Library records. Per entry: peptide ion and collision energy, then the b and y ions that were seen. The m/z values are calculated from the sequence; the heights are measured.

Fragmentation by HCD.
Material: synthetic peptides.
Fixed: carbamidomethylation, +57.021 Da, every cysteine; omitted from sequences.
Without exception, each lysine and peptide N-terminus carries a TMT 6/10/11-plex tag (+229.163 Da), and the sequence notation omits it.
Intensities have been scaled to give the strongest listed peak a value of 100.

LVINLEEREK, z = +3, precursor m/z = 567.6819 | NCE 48
331.213 17 y3^2
343.254 100 b1
376.276 42 y1
395.735 22 y4^2
442.323 96 b2
460.256 1 y5^2
505.318 29 y2
516.798 1 y6^2
555.407 36 b3
573.819 2 y7^2
598.864 1 b8^2
630.361 4 y8^2
661.419 3 y3
669.450 39 b4
679.896 4 y9^2
782.534 6 b5
790.462 3 y4
911.576 3 b6
919.505 2 y5
1032.589 2 y6
1040.619 1 b7
1146.632 4 y7
1259.716 4 y8

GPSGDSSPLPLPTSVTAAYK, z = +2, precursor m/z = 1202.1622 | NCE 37
287.192 19 b1
376.276 61 y1
384.244 3 b2
471.276 11 b3
528.298 8 b4
539.339 53 y2
610.376 42 y3
643.325 100 b5
681.413 30 y4
688.903 1 y11^2
730.357 27 b6
782.461 37 y5
817.389 60 b7
881.529 10 y6
914.442 9 b8
968.561 11 y7
1010.544 2 y18^2
1027.526 70 b9
1069.609 4 y8
1124.578 7 b10
1166.662 59 y9
1237.663 34 b11
1279.746 3 y10
1376.799 30 y11
1435.763 1 b13
1489.883 2 y12
1522.795 2 b14
1586.936 7 y13
1621.864 2 b15
1761.000 2 y15
1793.948 1 b17

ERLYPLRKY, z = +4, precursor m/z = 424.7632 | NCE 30
182.081 18 y1
258.161 27 b2^2
359.213 9 b1
386.571 18 b7^3
396.234 55 b4^2
444.761 9 b5^2
446.613 18 y8^3
453.292 100 y5^2
501.303 18 b6^2
515.314 9 b2
534.824 27 y6^2
539.339 18 y2
591.366 27 y7^2

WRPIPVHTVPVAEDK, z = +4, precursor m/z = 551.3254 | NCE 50
286.679 11 b2^2
335.205 6 b3^2
372.561 5 b7^3
376.276 100 y1
391.747 22 b4^2
406.243 7 b8^3
416.250 8 b1
440.274 59 b5^2
444.255 2 y6^2
489.808 72 b6^2
491.303 29 y2
558.337 49 b7^2
572.351 11 b2
608.861 4 b8^2
620.345 19 y3
658.395 2 b9^2
669.403 3 b3
691.382 41 y4
782.487 11 b4
790.451 8 y5
879.540 7 b5
887.504 5 y6
978.609 25 b6

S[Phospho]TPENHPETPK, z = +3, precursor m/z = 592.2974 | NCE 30
237.168 4 y2^2
287.692 6 y3^2
376.276 13 y1
397.169 10 b1
400.739 92 y5^2
469.269 12 y6^2
473.328 68 y2
488.210 63 b6^2
498.216 5 b2
526.290 26 y7^2
536.737 7 b7^2
574.376 35 y3
601.258 18 b8^2
639.338 17 y9^2
651.782 11 b9^2
689.862 12 y10^2
703.419 15 y4
724.312 15 b4
800.472 100 y5
838.355 33 b5
975.413 29 b6

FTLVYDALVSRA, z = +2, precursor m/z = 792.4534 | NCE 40
246.156 7 y2
333.188 11 y3
377.239 46 b1
432.257 5 y4
478.286 47 b2
545.341 39 y5
591.370 54 b3
616.378 100 y6
690.439 54 b4
731.405 7 y7
747.930 2 b11^2
853.502 6 b5
894.468 11 y8
968.529 40 b6
993.536 8 y9
1039.566 20 b7
1106.620 7 y10
1152.650 6 b8
1207.668 10 y11
1338.751 3 b10

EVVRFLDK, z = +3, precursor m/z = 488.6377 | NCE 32
357.229 50 b4^2
359.213 13 b1
376.276 71 y1
430.763 8 b5^2
454.282 3 y5^2
458.281 37 b2
487.305 11 b6^2
491.303 79 y2
503.816 5 y6^2
544.819 100 b7^2
553.350 26 y7^2
557.350 18 b3
604.387 37 y3
751.455 37 y4

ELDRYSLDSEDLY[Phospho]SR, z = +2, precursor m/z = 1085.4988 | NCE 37
175.119 37 y1
262.151 13 y2
359.213 21 b1
472.297 13 b2
505.181 11 y3
587.324 50 b3
611.319 20 b8^2
618.265 100 y4
733.292 19 y5
743.425 10 b4
776.870 37 b11^2
792.341 20 y12^2
833.412 13 b12^2
849.854 4 y13^2
906.396 12 y14^2
949.366 75 y7
998.443 7 b14^2
1106.604 5 b7
1177.477 5 y9
1221.631 67 b8
1264.509 9 y10
1427.573 6 y11
1437.706 7 b10
1552.733 23 b11